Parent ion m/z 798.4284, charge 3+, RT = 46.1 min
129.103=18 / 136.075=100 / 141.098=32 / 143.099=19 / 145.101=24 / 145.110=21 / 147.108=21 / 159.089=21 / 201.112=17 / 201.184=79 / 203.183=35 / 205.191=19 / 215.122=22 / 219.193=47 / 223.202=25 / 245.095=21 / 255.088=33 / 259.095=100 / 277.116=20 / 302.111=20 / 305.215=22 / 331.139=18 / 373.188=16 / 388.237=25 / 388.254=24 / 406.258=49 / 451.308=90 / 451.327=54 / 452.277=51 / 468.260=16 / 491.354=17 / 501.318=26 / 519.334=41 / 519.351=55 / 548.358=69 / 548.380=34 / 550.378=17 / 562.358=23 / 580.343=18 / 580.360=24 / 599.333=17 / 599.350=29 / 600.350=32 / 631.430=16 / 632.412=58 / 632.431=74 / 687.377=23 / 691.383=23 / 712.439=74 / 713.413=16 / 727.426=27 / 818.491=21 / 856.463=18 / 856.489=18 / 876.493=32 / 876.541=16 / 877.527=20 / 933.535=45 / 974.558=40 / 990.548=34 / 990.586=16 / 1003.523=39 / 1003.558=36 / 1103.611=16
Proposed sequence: (+304.21)-TIIWN(+0.98)GPM(+15.99)GVFEFEK(+304.21)
Estimated probability: 98%
PTMs: an iTRAQ 8-plex tag on the N-terminus, deamidation on N5, oxidation on M8 and an iTRAQ 8-plex tag on K15 | Chemical formula: C98[13C]14H169N23[15N]2O30S | Mass error: +1.5 ppm | Bond coverage: 10 of 14 | Measured neutral mass: 2392.263 Da | Order taken from the database: W4-N5, P7-V10
Peak assignments: 305.215 -> whole tag, 406.258 -> b1, 451.327 -> y1, 491.354 -> a2, 519.351 -> b2, 562.358 -> y2-H2O, 580.360 -> y2, 632.431 -> b3, 727.426 -> y3, 856.463 -> y4, 933.535 -> b5, 990.548 -> b6, 1003.523 -> y5

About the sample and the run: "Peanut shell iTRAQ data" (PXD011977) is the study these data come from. The sample is from Arachis hypogaea. The sample: run type: fraction series; material: shell; extract: high-pH reversed-phase peptide fraction; itraq channels: mixed treatment conditions. Protein digestion was performed with trypsin. Acquisition was done on TripleTOF 5600.